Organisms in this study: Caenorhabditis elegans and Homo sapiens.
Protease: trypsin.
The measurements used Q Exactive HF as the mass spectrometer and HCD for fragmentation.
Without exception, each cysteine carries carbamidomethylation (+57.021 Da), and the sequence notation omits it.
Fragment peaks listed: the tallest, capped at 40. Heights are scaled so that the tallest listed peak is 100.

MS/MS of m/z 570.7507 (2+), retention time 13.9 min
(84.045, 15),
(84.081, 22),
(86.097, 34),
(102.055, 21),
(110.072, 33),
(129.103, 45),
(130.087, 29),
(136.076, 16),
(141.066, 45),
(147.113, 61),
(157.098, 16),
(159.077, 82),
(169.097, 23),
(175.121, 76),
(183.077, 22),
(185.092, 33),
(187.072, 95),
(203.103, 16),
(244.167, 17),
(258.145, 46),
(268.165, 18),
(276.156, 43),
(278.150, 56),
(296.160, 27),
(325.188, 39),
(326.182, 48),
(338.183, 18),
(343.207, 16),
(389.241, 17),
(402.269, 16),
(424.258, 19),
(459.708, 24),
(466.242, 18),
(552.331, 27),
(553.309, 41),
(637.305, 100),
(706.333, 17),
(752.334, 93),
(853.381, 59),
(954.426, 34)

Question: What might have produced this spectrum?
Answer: GETTDGNQYR
Chance of being right: 0.99

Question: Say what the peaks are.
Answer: y5 637.305; b2 187.072; y6 752.334; a2 159.077; y1 175.121; y7 853.381; y8 954.426; Imm-E 102.055; y2 338.183; y3 466.242; Imm-Y 136.076; Imm-E-H2O 84.045

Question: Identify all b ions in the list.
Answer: b2.